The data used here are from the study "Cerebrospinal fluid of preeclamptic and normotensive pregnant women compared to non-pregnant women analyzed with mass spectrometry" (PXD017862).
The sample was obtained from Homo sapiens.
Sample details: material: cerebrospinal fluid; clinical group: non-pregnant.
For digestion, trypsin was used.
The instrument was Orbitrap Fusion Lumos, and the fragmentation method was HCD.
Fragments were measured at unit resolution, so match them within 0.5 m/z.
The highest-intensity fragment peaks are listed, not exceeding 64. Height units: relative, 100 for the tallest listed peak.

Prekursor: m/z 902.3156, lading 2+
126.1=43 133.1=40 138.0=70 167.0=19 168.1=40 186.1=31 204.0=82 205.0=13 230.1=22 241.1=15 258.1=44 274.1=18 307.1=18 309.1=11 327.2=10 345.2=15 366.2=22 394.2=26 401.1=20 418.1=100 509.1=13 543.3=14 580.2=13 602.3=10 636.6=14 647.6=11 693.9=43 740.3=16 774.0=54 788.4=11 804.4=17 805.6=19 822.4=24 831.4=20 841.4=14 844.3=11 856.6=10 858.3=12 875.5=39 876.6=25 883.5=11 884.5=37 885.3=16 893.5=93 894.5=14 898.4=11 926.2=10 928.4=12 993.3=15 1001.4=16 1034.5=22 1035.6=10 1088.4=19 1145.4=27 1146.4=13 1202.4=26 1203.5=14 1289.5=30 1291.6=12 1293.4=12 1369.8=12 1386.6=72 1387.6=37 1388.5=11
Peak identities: y2 +C[Carbamidomethyl]K (307.1); y3 +S (394.2); y4 +D (509.1); y5 +A (580.2); y6 +C[Carbamidomethyl] (740.3); y7 +T (841.4); y8 +C[Carbamidomethyl] (1001.4); y9 +S (1088.4); y10 +G (1145.4); y11 +G (1202.4); y12 +S (1289.5); y13 +P (1386.6); y13^2+ (693.9); y14^2+ +C[Carbamidomethyl] (774.0); y15^2+ +P (822.4); b2 +C[Carbamidomethyl]P (258.1); b3 +C[Carbamidomethyl] (418.1); b5 +PS (602.3); a1 (133.1); a2 (230.1); precursor-H2O^2+ (893.5); y10 13C (1146.4); y11 13C (1203.5); y13 13C (1387.6)
Likeliest peptide: C[Carbamidomethyl]PC[Carbamidomethyl]PSGGSC[Carbamidomethyl]TC[Carbamidomethyl]ADSC[Carbamidomethyl]K (99%)
Mods: carbamidomethylation on C1, carbamidomethylation on C3, carbamidomethylation on C9, carbamidomethylation on C11 and carbamidomethylation on C15 | Chemical formula: C65H106N22O28S5 | Calculated mass: 1802.6150 Da | Precursor error: +0.9 ppm | Intensity explained: 49% | From protein: Metallothionein-3 (MT3, P25713) | Position in protein: 6-21 | Peptide ends: one end was not made by the enzyme | Residues whose order the peaks leave open: C15-K16